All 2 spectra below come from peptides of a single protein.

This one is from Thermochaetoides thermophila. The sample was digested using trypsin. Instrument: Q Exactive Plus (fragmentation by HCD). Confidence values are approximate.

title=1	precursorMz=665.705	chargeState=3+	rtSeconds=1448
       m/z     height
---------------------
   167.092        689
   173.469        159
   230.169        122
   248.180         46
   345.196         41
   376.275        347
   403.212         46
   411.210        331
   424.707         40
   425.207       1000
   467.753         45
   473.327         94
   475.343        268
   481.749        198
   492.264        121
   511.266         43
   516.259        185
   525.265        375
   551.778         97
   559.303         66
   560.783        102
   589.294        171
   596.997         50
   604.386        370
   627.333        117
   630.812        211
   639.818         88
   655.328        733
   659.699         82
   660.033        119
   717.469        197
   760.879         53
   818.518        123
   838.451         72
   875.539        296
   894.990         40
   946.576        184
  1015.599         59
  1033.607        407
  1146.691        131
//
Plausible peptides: {"[TMT6plex]-DFYH[Carbamidomethyl]LSAGTIEVK[TMT6plex]": "90%"}
Fragment annotation:
tag ion: 230.17
b1: 345.20
y1: 376.28
b4++: 425.21
y2: 475.34
b5++: 481.75
b2: 492.26
b6-H2O++: 516.26
b6++: 525.27
b7-H2O++: 551.78
b7++: 560.78
b8++: 589.29
y3: 604.39
a3: 627.33
b9-H2O++: 630.81
b9++: 639.82
b3: 655.33
parent-H2O+++: 659.70
parent-H2O+++ isotope: 660.03
y4: 717.47
b11++: 760.88
y5: 818.52
y6: 875.54
y7: 946.58
y8-H2O: 1015.60
y8: 1033.61
y9: 1146.69

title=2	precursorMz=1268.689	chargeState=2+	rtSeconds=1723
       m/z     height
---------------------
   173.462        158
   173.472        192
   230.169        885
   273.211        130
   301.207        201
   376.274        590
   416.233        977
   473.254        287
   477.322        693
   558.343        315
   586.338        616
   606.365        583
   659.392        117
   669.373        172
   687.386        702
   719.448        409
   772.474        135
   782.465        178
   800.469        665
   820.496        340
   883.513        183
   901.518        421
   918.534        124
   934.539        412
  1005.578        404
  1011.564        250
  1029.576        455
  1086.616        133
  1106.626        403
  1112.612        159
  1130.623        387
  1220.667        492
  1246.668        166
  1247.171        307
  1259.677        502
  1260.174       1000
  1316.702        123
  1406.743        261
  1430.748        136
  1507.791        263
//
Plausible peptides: {"[TMT6plex]-AN[Deamidated]GLTLTQTWNTANTLETK[TMT6plex]": "99%"}
Fragment annotation:
tag ion: 230.17
a1: 273.21
b1: 301.21
y1: 376.27
b2: 416.23
b3: 473.25
y2: 477.32
a4: 558.34
b4: 586.34
y3: 606.37
a5: 659.39
b5-H2O: 669.37
b5: 687.39
y4: 719.45
a6: 772.47
b6-H2O: 782.47
b6: 800.47
y5: 820.50
b7-H2O: 883.51
b7: 901.52
y6: 934.54
y7: 1005.58
b8-H2O: 1011.56
b8: 1029.58
y8: 1106.63
b9-H2O: 1112.61
b9: 1130.62
y9: 1220.67
parent-H2O++: 1259.68
parent-NH3++: 1260.17
b10: 1316.70
y10: 1406.74
b11: 1430.75
y11: 1507.79

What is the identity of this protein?
Mitochondrial outer membrane protein porin (CTHT_0063120, G0SEB1, Chaetomium thermophilum).

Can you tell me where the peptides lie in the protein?
DFYHLSAGTIEVK (20-32), ANGLTLTQTWNTANTLETK (65-83).

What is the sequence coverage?
The sequence coverage is 32 of 283 residues, equal to 11%.